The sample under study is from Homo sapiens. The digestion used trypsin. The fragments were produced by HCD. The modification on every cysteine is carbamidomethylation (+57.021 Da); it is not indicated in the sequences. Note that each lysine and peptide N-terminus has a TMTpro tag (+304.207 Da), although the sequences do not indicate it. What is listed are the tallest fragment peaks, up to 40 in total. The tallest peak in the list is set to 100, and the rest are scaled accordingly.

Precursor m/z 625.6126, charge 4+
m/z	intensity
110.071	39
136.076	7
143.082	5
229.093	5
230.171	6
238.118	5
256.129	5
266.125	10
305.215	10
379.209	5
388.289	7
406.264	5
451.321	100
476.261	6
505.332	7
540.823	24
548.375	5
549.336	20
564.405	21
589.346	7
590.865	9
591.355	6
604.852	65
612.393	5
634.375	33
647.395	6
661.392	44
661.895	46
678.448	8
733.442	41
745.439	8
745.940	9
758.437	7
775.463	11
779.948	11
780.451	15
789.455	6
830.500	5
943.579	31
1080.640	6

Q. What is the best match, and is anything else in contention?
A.
* TVEVPIHQLPASMNNLK, 99%

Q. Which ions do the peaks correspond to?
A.
y1	451.32
y2	564.41
y3	678.45
b1	406.26
b2	505.33
b3	634.38
b4	733.44
b5	830.50
b6	943.58
b7	1080.64
b7²⁺	540.82
b8²⁺	604.85
b9²⁺	661.39
b11²⁺	745.44
y4-NH3	775.46
b12-H2O²⁺	779.95
internal NN	229.09
internal PAS-H2O	238.12
internal PAS	256.13
internal HQ	266.13
internal IHQ	379.21
internal PIHQ	476.26
internal PIHQL	589.35
Imm-H	110.07
intact tag	305.22
b9²⁺+i	661.90
b11²⁺+i	745.94
b12-H2O²⁺+i	780.45

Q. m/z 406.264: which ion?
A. That peak, m/z 406.264, is b1: the first residue (T), charge 1+.